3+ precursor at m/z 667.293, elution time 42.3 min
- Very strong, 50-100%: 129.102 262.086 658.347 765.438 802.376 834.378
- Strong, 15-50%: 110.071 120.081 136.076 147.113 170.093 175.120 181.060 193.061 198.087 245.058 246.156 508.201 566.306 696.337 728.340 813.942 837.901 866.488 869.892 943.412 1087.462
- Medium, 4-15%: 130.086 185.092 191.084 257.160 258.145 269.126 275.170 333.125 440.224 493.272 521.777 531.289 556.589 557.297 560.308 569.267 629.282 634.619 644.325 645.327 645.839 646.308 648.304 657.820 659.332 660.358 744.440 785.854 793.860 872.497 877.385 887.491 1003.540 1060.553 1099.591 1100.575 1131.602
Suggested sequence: NM(ox)APDLRQDFNM(ox)MEQK [0.60]; alternatively NM(ox)APDLRQDFNMM(ox)EQK [0.30]
The peaks do not settle the modification site.
Marked peaks, taking the likeliest candidate: Imm-F (120.081) | y1-18 (129.102) | y1-17 (130.086) | y1 (147.113) | b2-64 (198.087) | b2-17 (245.058) | y2-18 (257.160) | y2-17 (258.145) | b2 (262.086) | b3-64 (269.126) | y2 (275.170) | b3 (333.125) | y13^3 (556.589) | y15^3 (629.282) | y11-64^2 (696.337) | y11^2 (728.340) | y12^2 (785.854) | y13-64^2 (802.376) | y13^2 (834.378) | y14-64^2 (837.901) | y14^2 (869.892) | y7 (943.412)

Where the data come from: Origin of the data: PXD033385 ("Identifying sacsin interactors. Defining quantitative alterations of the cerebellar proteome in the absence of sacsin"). The study covers Homo sapiens and Mus musculus. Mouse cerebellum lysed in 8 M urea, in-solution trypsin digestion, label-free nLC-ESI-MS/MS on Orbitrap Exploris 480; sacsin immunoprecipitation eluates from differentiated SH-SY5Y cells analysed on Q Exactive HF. Conditions of this sample: strain: C57BL/6; material: cerebellum; genotype: wild type; extract: whole tissue lysate (8 M urea); method: Orbitrap Exploris 480. The proteins underwent trypsin digestion. Note that fragmentation was by HCD.